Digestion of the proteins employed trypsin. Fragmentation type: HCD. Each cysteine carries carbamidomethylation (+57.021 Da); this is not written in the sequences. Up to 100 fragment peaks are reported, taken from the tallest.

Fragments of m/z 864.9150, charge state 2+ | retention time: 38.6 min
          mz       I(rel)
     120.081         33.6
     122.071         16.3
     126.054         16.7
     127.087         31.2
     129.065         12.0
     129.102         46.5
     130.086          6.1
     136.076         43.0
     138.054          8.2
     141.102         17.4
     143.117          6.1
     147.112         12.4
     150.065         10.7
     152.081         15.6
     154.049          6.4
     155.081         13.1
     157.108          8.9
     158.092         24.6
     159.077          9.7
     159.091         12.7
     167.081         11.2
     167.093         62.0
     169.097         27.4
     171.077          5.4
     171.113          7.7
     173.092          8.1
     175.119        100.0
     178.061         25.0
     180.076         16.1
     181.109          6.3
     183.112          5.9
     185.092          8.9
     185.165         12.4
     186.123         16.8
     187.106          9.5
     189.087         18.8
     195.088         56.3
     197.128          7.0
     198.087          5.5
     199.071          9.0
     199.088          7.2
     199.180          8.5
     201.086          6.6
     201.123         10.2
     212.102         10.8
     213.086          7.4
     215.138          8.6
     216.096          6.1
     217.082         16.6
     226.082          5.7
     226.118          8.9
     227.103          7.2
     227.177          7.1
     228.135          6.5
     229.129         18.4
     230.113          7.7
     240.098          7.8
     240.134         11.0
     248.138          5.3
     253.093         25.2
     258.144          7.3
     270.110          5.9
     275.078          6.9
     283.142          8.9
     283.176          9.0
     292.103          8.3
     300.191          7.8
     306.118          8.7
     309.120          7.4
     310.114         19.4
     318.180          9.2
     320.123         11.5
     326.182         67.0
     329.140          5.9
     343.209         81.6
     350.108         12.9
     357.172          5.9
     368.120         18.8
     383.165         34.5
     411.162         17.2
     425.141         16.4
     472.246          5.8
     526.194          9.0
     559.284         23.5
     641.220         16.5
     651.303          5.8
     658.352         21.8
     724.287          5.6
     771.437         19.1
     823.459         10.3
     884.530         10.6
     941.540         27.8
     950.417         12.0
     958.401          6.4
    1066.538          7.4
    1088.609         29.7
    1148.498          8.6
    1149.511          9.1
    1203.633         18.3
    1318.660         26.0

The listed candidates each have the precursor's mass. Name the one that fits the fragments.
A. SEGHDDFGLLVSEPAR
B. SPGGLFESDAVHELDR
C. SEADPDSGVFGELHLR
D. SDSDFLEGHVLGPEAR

A = SEGHDDFGLLVSEPAR. Per candidate, the matched b and y ions number 16 for A, 3 for B, 2 for C and 2 for D.

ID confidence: confident
Annotated peaks: y1 = 175.119, y3 = 343.209, y3-NH3 = 326.182, a4 = 383.165, imm(F) = 120.081, y10 = 1088.609, y9 = 941.540, y12 = 1318.660, y1-NH3 = 158.092, y5 = 559.284, y6 = 658.352, GHD internal = 310.114, y7 = 771.437, HDD internal = 368.120, a2 = 189.087, y2-NH3 = 229.129, y11 = 1203.633, b4 = 411.162, b2 = 217.082, b6 = 641.220, GHDD internal = 425.141, DFG internal = 320.123, y8 = 884.530, FGL internal = 318.180, b5 = 526.194, b2-H2O = 199.071, y1-H2O = 157.108, LVS internal = 300.191, b9 = 958.401, y4 = 472.246